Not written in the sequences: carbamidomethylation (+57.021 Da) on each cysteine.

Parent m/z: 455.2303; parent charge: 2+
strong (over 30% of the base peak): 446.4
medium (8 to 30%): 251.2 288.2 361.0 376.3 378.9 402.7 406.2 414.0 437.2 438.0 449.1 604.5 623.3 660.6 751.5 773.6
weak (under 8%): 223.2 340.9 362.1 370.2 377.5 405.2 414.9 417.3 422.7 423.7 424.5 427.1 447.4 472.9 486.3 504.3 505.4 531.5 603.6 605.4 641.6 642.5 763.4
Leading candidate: GTM[+15.9949]VVMQK
Confidence: confident, 99%
PTMs: oxidation on M3; Monoisotopic mass: 908.4460 Da; Share of listed intensity explained: 46%; Bonds covered: 5 of 7; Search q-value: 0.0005; Measured neutral mass: 908.446 Da; Residues the ladder does not order: G1-T2, M6-Q7
Peaks accounted for:
b3-H2O 288.2
y6 2+ 376.3
b4 405.2
y3 406.2
p-H2O 2+ 446.4
b5-H2O 486.3
b5 504.3
y4 505.4
y5 604.5
y5 isotope 605.4
y6 751.5
b7 763.4

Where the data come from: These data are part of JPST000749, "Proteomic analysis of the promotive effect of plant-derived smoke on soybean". Recorded for this sample: organism: Glycine max (soybean). Cleavage enzyme: trypsin. Instrument | LTQ Orbitrap. Fragment m/z values are accurate only to about 0.5.